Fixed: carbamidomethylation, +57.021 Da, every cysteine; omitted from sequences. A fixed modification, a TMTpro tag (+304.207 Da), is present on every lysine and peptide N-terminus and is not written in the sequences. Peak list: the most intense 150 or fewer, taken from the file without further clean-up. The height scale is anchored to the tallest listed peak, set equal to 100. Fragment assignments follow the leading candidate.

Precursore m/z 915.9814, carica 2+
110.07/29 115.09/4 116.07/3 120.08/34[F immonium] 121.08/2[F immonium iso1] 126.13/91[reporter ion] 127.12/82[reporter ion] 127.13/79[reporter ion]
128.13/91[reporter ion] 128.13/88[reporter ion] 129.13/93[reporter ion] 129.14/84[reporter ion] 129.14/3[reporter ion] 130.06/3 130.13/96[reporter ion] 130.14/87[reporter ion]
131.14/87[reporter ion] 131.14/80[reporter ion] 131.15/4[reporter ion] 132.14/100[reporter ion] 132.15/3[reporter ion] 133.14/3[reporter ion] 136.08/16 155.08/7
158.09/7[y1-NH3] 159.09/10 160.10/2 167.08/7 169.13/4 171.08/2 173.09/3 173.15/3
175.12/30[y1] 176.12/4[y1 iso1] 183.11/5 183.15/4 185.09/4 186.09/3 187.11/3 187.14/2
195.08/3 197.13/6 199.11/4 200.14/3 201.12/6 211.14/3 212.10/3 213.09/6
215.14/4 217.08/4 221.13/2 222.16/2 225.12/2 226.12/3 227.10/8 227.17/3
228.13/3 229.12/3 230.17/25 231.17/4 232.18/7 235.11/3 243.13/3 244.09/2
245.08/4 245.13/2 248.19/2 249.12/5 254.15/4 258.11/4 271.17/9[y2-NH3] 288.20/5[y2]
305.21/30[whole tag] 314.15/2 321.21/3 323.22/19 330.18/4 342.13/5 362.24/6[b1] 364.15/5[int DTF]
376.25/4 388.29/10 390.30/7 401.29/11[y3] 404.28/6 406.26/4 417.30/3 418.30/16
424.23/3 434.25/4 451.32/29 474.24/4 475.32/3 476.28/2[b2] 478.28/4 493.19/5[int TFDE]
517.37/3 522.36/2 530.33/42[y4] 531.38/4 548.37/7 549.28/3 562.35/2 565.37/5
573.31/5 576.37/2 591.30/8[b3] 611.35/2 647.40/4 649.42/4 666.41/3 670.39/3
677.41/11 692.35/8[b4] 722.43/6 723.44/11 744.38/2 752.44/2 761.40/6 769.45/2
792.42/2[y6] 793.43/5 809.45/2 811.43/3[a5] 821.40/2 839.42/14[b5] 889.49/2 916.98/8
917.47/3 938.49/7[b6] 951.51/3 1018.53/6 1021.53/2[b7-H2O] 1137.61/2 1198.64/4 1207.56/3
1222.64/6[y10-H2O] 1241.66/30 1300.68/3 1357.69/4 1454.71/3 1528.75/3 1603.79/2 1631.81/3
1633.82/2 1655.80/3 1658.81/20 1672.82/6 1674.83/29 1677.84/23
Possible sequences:
- GNDTFVTFDEILR (prob. 99%)
Mods: only the fixed ones
Elemental formula: C76[13C]7H128N18[15N]2O26
Calculated mass: 1829.9484 Da
Error: -0.1 ppm
Explained intensity: 67%
Bonds covered: 11 of 12
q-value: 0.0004
Protein: Double-strand break repair protein MRE11 (Mre11, Q61216)
Protein's organism: Mus musculus
Order not fixed by the main ion series: F8-D9

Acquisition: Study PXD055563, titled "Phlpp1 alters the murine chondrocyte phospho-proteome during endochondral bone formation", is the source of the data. Taxon: Mus musculus. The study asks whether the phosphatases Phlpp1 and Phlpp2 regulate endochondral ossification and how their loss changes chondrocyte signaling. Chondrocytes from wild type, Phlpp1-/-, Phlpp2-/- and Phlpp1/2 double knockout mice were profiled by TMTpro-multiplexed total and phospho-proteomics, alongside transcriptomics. Recorded for this sample: material: chondrocytes; extract: total protein (unenriched); fraction: 01. Cleaved with trypsin. Note that the instrument was Orbitrap Fusion Lumos.